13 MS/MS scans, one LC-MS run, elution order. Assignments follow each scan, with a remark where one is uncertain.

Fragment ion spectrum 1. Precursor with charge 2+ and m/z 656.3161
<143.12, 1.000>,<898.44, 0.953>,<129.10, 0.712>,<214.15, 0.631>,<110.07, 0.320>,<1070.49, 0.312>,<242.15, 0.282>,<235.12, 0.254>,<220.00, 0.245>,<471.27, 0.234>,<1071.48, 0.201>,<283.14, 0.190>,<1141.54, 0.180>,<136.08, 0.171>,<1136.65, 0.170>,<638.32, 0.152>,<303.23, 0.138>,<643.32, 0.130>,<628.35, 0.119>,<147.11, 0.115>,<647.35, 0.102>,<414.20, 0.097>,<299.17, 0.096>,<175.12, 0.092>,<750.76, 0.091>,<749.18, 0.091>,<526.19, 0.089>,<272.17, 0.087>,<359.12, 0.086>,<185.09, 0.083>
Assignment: (cam)-LAGDPSAGDGAAPR
Conf.: more likely than not, 80%
Explained peaks:
- y1, 175.12
- y2, 272.17
- y5, 471.27
- y7, 643.32
- y10, 898.44
- y12, 1070.49
- y13, 1141.54
- b2, 242.15
- b3, 299.17
- b4, 414.20
- a1, 143.12
- a2, 214.15
- internal PS, 185.09

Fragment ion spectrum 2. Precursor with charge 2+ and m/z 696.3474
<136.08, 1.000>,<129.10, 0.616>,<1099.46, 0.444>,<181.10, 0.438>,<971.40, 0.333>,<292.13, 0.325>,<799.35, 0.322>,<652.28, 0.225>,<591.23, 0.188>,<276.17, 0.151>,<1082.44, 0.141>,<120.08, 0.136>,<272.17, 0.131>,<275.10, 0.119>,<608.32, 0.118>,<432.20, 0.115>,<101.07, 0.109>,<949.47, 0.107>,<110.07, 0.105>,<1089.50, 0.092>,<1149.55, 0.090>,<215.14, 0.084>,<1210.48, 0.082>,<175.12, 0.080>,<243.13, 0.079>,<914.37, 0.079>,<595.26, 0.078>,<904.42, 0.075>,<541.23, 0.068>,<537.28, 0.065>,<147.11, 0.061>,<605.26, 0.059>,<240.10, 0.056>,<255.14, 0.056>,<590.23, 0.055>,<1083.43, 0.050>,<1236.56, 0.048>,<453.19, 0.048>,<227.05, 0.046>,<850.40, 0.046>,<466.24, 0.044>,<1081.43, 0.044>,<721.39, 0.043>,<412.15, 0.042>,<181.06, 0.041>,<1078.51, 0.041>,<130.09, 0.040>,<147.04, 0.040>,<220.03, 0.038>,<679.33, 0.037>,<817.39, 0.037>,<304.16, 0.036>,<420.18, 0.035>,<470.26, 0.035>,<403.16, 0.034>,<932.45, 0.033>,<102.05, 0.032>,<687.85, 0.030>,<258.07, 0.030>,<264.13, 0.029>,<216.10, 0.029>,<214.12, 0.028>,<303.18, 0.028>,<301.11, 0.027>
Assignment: LEAENNLAAYRQ
Conf.: highly likely, 90%
Calculated monoisotopic mass: 1390.6841 Da
Cleavages seen: 8 of 11
Peptide ends: one end was not made by the enzyme
Residues the ladder does not order: L1-E2, R11-Q12
Explained peaks:
- y2, 303.18
- y3, 466.24
- y4, 537.28
- y5, 608.32
- y6, 721.39
- y8, 949.47
- y9, 1078.51
- y10, 1149.55
- b2, 243.13
- b10, 1089.50
- y8-NH3, 932.45
- a2, 215.14
- imm. Q, 101.07
- imm. E, 102.05
- imm. Y, 136.08

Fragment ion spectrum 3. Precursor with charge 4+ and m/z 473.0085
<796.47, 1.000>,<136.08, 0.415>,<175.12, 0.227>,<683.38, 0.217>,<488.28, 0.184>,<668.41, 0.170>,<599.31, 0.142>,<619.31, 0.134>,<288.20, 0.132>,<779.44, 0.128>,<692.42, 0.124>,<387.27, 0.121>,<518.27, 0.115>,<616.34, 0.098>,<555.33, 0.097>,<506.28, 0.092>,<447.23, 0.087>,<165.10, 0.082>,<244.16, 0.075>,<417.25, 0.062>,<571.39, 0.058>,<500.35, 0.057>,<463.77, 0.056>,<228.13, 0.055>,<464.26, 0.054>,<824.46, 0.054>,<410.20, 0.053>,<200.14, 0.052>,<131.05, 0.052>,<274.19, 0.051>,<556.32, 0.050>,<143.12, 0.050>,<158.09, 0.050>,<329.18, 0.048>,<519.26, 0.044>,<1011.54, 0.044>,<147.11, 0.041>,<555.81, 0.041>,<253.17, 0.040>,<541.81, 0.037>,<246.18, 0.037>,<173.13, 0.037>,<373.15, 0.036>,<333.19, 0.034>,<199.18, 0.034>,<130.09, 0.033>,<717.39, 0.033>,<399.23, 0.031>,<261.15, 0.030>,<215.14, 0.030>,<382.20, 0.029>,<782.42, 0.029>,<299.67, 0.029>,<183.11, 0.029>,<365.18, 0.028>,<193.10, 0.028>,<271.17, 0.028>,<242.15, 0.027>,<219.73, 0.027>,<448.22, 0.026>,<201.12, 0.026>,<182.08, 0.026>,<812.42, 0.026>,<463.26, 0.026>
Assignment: AKEPTK(cam)LADVYQAELR
Conf.: about even, 50%
Close rivals: AKEPTKLAD(cam)VYQAELR - less likely, 20%
Positional isomers that this scan does not fully resolve.
Explained peaks, assuming the first:
- y1, 175.12
- y2, 288.20
- y3, 417.25
- y4, 488.28
- y5, 616.34
- b2, 200.14
- b3, 329.18
- b9, 1011.54
- b9^2, 506.28
- b10^2, 555.81
- y1-NH3, 158.09
- y2-NH3, 271.17
- y3-H2O, 399.23
- y5-NH3, 599.31
- y5-H2O^2, 299.67
- b2-NH3, 183.11
- imm. Y, 136.08

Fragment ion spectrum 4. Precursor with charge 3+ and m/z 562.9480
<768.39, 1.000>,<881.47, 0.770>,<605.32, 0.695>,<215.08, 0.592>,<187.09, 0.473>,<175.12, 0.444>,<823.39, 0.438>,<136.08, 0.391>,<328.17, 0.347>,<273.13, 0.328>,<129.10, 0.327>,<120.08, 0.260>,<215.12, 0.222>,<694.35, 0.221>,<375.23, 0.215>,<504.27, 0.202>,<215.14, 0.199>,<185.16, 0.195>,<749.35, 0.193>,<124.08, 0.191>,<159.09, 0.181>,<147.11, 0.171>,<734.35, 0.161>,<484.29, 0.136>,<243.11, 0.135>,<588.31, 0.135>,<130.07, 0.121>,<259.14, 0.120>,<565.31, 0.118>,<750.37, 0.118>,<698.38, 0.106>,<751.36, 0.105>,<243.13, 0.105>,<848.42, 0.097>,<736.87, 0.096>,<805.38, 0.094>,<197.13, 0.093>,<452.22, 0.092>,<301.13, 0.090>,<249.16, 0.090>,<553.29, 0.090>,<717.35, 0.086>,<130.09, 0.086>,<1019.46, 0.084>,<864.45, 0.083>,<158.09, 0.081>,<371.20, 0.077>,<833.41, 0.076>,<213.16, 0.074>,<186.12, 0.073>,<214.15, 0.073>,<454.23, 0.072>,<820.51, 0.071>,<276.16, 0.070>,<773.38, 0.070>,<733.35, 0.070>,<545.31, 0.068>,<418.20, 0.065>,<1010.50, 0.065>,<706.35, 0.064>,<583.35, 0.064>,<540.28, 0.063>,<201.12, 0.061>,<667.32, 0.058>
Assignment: RVDLVDESGYVSGYK
Conf.: highly likely, 90%
Calculated monoisotopic mass: 1685.8261 Da
Cleavages seen: 8 of 14
Peptide ends: one end was not made by the enzyme
Residues the ladder does not order: R1-D3, E7-S8, G9-Y10, S12-Y14
Explained peaks:
- y1, 147.11
- y4, 454.23
- y5, 553.29
- y7, 773.38
- b3, 371.20
- b4, 484.29
- b5, 583.35
- b6, 698.38
- y1-H2O, 129.10
- y1-NH3, 130.09
- b2-NH3^2, 120.08
- imm. Y, 136.08

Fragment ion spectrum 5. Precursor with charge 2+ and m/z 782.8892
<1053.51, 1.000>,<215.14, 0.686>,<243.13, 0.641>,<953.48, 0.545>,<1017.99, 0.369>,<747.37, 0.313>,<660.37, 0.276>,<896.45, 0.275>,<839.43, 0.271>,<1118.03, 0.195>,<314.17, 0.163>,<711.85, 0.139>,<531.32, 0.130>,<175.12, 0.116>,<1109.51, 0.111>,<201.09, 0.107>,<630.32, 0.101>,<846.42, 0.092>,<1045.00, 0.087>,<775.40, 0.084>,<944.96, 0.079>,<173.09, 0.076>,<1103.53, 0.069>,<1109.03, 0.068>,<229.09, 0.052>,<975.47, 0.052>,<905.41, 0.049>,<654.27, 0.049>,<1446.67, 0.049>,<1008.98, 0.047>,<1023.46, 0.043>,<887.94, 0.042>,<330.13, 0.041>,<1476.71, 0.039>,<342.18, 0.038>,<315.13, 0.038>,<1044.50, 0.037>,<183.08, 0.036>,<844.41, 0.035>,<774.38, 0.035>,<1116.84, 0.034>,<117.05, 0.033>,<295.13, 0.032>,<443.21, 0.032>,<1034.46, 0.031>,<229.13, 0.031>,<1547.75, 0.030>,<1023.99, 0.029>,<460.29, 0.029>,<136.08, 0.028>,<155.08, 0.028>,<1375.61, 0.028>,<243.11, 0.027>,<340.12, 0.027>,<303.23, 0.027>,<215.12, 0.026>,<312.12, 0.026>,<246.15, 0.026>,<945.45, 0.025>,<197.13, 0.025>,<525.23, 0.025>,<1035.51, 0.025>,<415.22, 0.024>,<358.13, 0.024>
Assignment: AAYRQEADEATLAR
Conf.: almost certain, 99%
Calculated monoisotopic mass: 1563.7641 Da
Cleavages seen: 12 of 13
Peptide ends: one end was not made by the enzyme
Residues the ladder does not order: T11-L12
Explained peaks:
- y1, 175.12
- y2, 246.15
- y4, 460.29
- y5, 531.32
- y6, 660.37
- y7, 775.40
- y8, 846.42
- y9, 975.47
- y10, 1103.53
- y11^2, 630.32
- y12^2, 711.85
- y13^2, 747.37
- b8, 905.41
- b9, 1034.46
- y2-NH3, 229.13
- y13-NH3, 1476.71
- parent-NH3^2, 774.38
- internal EATL, 415.22
- imm. Y, 136.08

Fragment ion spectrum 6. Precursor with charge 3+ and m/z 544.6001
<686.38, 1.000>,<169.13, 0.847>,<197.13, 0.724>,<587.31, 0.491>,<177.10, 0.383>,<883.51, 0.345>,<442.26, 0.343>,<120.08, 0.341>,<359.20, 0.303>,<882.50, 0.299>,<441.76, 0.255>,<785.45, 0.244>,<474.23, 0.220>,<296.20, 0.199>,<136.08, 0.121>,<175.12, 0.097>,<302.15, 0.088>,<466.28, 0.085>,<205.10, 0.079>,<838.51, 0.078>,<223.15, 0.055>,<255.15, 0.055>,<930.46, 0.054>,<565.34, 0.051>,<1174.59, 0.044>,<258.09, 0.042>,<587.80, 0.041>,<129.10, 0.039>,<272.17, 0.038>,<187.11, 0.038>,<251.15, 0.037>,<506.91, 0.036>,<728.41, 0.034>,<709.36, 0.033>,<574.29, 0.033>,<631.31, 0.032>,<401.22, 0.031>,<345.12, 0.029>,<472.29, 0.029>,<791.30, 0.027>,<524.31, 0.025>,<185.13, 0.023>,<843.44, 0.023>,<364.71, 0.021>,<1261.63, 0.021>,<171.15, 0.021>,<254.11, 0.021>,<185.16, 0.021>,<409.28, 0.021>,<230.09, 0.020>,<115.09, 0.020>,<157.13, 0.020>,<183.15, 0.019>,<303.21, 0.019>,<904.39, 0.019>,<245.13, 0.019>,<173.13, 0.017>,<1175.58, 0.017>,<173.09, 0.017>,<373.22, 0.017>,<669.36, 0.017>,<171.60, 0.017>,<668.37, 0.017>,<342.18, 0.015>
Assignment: IPC(cam)SPFSDYVYKR
Conf.: highly likely, 90%
Calculated monoisotopic mass: 1630.7814 Da
Cleavages seen: 9 of 12
Peptide ends: one end was not made by the enzyme
Residues the ladder does not order: P2-C3, P5-F6, Y11-K12
Explained peaks:
- y1, 175.12
- y3, 466.28
- y4, 565.34
- y5, 728.41
- y5^2, 364.71
- y6, 843.44
- y7, 930.46
- y9, 1174.59
- y9^2, 587.80
- y10, 1261.63
- y10^2, 631.31
- y12^3, 506.91
- b8, 904.39
- a2, 183.15
- imm. F, 120.08
- imm. Y, 136.08

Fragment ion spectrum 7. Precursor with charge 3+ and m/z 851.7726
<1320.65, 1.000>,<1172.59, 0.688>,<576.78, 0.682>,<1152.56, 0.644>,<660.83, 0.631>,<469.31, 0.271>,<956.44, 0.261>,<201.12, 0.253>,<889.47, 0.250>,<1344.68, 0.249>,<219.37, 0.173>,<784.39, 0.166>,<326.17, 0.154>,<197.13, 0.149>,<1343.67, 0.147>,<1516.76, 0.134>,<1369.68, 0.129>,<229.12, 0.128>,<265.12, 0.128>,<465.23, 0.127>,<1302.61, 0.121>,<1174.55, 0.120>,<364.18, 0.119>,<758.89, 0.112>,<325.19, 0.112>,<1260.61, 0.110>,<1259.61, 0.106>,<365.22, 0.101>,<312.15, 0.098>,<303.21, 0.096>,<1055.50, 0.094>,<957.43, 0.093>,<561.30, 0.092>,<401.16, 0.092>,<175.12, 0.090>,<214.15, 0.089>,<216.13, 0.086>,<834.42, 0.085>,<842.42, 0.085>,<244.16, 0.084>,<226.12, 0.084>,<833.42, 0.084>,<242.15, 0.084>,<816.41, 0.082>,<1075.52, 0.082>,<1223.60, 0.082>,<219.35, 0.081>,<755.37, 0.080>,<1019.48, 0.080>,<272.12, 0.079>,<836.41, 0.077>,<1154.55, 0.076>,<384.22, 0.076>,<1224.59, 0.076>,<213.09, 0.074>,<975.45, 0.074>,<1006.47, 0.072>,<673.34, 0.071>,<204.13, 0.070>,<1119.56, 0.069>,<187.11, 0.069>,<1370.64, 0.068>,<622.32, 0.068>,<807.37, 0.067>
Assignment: SIYTRSVIDPVPAPVGDSHVDGAAK with an M+2 precursor
Conf.: highly likely, 90%
Calculated monoisotopic mass: 2550.3078 Da
Cleavages seen: 11 of 24
Residues the ladder does not order: S1-I2, R5-I8, P10-V11, G16-D17, S18-K25
Explained peaks:
- y8, 784.39
- y10, 956.44
- y11, 1055.50
- y12, 1152.56
- y12^2, 576.78
- y13, 1223.60
- y14, 1320.65
- y14^2, 660.83
- y16, 1516.76
- y16^2, 758.89
- y17^2, 816.41
- b2, 201.12
- b3, 364.18
- b4, 465.23
- internal SV, 187.11
- internal PV, 197.13
- internal DP, 213.09
- internal ID, 229.12
- internal YT, 265.12
- internal VGD, 272.12
- internal DPV, 312.15
- internal APVG, 325.19
- internal IDP, 326.17
- internal PVPA, 365.22

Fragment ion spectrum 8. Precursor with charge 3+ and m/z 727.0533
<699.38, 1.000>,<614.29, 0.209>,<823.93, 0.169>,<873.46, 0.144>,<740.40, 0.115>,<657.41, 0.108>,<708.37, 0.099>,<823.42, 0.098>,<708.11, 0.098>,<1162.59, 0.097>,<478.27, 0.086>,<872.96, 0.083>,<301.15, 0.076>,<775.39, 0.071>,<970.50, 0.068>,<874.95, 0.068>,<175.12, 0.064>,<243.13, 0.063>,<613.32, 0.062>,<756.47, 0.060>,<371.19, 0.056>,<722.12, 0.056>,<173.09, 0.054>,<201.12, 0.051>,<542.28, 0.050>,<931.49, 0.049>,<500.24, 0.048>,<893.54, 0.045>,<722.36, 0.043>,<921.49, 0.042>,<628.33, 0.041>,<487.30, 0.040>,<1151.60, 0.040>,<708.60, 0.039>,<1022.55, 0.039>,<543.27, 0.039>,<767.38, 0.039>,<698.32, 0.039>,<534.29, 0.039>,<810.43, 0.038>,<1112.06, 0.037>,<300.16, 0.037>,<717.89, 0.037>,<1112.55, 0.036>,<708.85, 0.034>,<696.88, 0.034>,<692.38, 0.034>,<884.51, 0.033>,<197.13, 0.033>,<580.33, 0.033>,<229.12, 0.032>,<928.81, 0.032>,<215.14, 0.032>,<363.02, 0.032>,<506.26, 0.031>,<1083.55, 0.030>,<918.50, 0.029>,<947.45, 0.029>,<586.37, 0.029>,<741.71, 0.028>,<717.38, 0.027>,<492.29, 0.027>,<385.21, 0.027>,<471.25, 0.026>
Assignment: TAQLERSLQEEHVAVAQLR with an M+1 precursor
Conf.: more likely than not, 65%
Close rivals: TAQLERSLQ(deam)EEHVAVAQLR - less likely, 20%
Either deamidation, or the instrument picked a heavier isotope.
Explained peaks, assuming the first:
- y1, 175.12
- y4, 487.30
- y5, 586.37
- y6, 657.41
- y7, 756.47
- y8, 893.54
- y9, 1022.55
- y10, 1151.60
- y12^2, 696.88
- y13^2, 740.40
- b2, 173.09
- b3, 301.15
- b5, 543.27
- b6, 699.38
- b16-H2O^2, 872.96
- internal SL, 201.12
- internal LE-CO, 215.14
- internal LE, 243.13
- internal QLE, 371.19
- internal LQEE, 500.24
- b16-H2O^2 isotope, 873.46

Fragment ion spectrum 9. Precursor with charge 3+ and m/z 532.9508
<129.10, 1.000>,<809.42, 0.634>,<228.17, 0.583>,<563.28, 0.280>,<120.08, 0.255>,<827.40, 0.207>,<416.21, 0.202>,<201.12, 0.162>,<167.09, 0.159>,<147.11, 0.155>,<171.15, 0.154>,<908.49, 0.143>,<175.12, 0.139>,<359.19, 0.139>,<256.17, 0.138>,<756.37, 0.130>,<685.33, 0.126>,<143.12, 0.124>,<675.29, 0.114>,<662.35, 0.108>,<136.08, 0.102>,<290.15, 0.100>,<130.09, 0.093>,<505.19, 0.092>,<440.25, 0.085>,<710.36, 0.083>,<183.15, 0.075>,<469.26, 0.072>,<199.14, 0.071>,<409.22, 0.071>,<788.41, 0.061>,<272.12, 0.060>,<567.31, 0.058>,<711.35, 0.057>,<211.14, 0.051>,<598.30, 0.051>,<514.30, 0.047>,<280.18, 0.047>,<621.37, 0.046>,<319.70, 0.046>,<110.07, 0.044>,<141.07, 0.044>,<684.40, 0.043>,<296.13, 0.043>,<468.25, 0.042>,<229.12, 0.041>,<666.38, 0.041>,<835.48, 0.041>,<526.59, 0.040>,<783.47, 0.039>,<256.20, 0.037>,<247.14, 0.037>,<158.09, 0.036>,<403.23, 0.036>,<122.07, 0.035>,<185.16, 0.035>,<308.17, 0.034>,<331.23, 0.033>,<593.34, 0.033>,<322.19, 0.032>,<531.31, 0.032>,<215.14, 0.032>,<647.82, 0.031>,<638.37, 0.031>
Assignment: (cam)-THLPGFVEQAEALK
Conf.: more likely than not, 65%
Close rivals: TH(cam)LPGFVEQAEALK - less likely, 10%
Positional isomers that this scan does not fully resolve.
Explained peaks, assuming the first:
- y1, 147.11
- y3, 331.23
- y5, 531.31
- y7, 788.41
- b2, 296.13
- b3, 409.22
- b5, 563.28
- b6, 710.36
- b7, 809.42
- y1-H2O, 129.10
- y1-NH3, 130.09
- internal AEA, 272.12
- imm. H, 110.07
- imm. F, 120.08

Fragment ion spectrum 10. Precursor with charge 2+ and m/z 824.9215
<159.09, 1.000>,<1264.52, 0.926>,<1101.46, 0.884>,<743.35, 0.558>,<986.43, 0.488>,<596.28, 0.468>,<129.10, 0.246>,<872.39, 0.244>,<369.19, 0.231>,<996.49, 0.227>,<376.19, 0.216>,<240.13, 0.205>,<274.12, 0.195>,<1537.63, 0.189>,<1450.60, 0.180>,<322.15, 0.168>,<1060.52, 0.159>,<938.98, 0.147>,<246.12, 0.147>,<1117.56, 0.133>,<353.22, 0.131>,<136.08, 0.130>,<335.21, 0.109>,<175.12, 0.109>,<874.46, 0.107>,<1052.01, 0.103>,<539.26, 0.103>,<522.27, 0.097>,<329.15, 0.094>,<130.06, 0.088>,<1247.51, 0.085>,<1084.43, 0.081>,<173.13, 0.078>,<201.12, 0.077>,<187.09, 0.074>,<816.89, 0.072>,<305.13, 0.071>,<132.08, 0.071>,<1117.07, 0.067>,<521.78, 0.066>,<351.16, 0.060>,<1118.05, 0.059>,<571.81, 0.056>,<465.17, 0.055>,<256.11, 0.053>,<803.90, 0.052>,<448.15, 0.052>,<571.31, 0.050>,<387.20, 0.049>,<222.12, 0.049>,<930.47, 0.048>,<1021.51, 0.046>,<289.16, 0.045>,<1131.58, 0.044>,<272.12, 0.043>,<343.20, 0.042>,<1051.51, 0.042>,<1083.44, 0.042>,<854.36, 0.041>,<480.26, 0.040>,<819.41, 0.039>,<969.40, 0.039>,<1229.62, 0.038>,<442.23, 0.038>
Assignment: unidentified

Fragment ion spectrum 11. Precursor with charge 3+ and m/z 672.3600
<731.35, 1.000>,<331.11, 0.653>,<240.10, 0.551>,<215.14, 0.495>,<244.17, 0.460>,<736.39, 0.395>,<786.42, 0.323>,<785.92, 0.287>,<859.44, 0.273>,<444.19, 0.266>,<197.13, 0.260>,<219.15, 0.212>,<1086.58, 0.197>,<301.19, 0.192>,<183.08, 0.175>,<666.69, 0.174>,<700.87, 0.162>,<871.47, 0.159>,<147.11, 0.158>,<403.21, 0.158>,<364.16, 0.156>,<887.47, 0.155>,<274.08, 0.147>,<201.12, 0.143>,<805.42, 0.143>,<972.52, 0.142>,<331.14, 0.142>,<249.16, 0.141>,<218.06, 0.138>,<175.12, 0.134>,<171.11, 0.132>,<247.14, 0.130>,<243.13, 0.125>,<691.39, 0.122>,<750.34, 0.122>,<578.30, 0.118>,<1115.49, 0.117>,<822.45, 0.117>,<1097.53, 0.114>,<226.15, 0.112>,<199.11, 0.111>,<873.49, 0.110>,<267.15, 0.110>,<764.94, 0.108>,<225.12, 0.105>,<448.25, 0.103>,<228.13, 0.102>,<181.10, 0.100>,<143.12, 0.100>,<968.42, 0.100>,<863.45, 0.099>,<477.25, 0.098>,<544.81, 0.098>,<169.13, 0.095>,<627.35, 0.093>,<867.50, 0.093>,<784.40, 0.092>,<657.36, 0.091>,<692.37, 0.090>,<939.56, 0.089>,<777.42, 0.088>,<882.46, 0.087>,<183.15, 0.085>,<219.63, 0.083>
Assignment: ELEDFKLQH(cam)GSILGFPK
Conf.: more likely than not, 65%
Explained peaks:
- y1, 147.11
- y2, 244.17
- y4, 448.25
- y11^2, 627.35
- y12^2, 691.39
- y13^2, 764.94
- y14^2, 822.45
- b2, 243.13
- b13^2, 784.40
- y2-H2O, 226.15
- b2-H2O, 225.12
- a2, 215.14
- parent-NH3^3, 666.69

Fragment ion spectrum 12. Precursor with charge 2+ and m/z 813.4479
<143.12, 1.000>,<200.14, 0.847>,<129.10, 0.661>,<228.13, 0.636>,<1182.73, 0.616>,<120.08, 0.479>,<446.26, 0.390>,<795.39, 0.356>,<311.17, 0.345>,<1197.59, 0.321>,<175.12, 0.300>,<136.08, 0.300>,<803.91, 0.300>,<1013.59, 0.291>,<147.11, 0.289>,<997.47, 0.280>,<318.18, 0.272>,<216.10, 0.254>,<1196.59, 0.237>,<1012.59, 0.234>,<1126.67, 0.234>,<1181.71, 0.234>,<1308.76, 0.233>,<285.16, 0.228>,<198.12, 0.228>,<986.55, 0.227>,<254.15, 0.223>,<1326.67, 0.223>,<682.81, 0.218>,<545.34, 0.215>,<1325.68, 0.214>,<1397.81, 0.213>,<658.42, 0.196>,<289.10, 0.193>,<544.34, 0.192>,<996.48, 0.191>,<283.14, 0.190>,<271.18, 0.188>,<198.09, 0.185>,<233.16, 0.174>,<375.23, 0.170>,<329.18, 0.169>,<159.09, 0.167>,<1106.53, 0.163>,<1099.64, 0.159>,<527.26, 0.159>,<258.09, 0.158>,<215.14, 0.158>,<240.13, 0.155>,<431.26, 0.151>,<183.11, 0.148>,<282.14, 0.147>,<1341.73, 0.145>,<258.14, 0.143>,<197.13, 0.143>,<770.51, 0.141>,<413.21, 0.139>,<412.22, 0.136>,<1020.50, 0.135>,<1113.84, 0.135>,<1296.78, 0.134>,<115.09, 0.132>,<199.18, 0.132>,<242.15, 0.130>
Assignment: (cam)-LNQNLNDVLVGLEK
Conf.: more likely than not, 70%
Explained peaks:
- y1, 147.11
- y4, 446.26
- y5, 545.34
- y6, 658.42
- y9, 986.55
- y10, 1099.64
- y12, 1341.73
- b2, 285.16
- b3, 413.21
- b4, 527.26
- y1-H2O, 129.10
- y2-H2O, 258.14
- a1, 143.12

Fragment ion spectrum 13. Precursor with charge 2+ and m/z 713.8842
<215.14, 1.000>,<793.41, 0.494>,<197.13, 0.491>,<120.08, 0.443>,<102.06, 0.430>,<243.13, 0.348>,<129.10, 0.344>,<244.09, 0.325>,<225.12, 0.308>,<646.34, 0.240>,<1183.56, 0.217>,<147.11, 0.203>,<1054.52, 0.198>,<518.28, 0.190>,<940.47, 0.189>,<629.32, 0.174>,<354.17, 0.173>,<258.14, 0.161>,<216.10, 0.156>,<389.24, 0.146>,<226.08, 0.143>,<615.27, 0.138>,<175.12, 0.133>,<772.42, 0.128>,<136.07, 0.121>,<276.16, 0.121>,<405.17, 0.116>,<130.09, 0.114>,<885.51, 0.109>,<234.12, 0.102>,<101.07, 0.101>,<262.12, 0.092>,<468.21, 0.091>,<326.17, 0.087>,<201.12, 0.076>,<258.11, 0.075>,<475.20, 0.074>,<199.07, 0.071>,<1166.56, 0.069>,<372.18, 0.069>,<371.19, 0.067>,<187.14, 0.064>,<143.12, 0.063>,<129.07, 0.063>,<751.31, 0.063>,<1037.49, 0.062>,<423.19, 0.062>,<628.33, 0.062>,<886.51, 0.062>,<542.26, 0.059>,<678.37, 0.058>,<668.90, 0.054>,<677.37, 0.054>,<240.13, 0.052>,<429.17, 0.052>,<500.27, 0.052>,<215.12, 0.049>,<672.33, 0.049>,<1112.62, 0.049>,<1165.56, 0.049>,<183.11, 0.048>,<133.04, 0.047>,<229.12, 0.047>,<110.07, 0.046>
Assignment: (cam)-DAANLLNDALAIR
Conf.: less likely, 30%
Close rivals: D(cam)AANLLNDALAIR - less likely, 5%
Positional isomers that this scan does not fully resolve.
Explained peaks, assuming the first:
- y1, 175.12
- y7, 772.42
- y8, 885.51
- b2, 244.09
- b4, 429.17
- b5, 542.26
- b2-H2O, 226.08
- a2, 216.10

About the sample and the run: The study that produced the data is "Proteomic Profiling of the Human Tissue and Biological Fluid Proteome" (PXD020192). Taxonomy: Homo sapiens. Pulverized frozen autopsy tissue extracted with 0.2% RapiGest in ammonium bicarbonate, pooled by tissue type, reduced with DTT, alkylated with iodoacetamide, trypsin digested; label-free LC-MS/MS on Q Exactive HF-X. Digested with trypsin. The fragmentation method was HCD.